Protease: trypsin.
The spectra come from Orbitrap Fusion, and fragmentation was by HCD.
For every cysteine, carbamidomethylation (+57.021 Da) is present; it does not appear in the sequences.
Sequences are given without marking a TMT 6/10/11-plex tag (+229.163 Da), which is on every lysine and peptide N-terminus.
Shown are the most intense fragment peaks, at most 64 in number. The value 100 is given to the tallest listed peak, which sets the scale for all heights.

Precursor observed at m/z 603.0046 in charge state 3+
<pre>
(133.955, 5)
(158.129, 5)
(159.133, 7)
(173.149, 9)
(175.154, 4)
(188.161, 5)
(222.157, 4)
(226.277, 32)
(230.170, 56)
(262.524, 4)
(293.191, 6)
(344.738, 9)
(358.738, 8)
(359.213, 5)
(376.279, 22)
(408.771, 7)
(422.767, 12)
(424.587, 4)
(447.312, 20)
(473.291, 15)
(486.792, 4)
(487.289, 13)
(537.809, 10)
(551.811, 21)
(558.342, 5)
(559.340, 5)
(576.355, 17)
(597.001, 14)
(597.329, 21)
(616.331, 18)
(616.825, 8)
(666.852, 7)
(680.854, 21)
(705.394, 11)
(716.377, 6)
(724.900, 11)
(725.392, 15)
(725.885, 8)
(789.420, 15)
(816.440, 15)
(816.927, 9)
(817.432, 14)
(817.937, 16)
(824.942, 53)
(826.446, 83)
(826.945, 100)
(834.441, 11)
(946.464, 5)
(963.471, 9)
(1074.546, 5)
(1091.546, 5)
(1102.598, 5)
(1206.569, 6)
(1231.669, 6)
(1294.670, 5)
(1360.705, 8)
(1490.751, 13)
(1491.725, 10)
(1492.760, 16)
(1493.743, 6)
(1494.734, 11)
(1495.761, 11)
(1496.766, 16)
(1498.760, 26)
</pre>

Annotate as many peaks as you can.
376.279	y1 +K
447.312	y2 +A
576.355	y3 +E
705.394	y4 +E
834.441	y5 +E
963.471	y6 +E
1091.546	y7 +Q
724.900	y8++ +K
359.213	b1 +E
358.738	b2++ +K
422.767	b3++ +Q
487.289	b4++ +E
1102.598	b5 +E
551.811	b5++
1231.669	b6 +E
616.331	b6++
1360.705	b7 +E
680.854	b7++
716.377	b8++ +A
558.342	y3-H2O
816.440	y5-H2O
946.464	y6-NH3
597.001	p-H2O+++
597.329	p-NH3+++
230.170	cleaved tag

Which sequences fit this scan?
EKQEEEEAK 0.99